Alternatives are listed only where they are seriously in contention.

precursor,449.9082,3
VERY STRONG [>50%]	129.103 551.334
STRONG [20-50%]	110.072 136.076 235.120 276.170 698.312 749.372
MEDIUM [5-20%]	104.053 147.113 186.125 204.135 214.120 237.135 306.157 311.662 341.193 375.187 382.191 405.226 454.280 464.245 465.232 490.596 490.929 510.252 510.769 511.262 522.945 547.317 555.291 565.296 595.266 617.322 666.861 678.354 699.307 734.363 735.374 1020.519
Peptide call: MIHQMGVPAHVK [0.99]
Chemical formula: C59H98N18O14S2; Monoisotopic mass: 1346.6951 Da; Explained intensity: 50%; Bonds covered: 6 of 11; From protein: Stage 0 sporulation protein A homolog (DEACI_2527, A0A8S0Y3I4)
Peaks accounted for:
104.053,M immonium
110.072,H immonium
129.103,y1-H2O+
147.113,y1+
276.170,y5++
306.157,internal PAH
382.191,b3+
405.226,internal VPAH
454.280,y4+
510.252,b4+
551.334,y5+
698.312,b6+

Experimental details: Sample source (organism): Acididesulfobacillus acetoxydans. Sample conditions: strain: DSM 29876; material: cells; medium: anoxic basal medium with glycerol and yeast extract; time: mid-exponential phase; treatment: nitrate as electron acceptor (20 mM nitrate). The protease here was trypsin. Spectra were acquired by HCD fragmentation; the instrument was Orbitrap Exploris 480.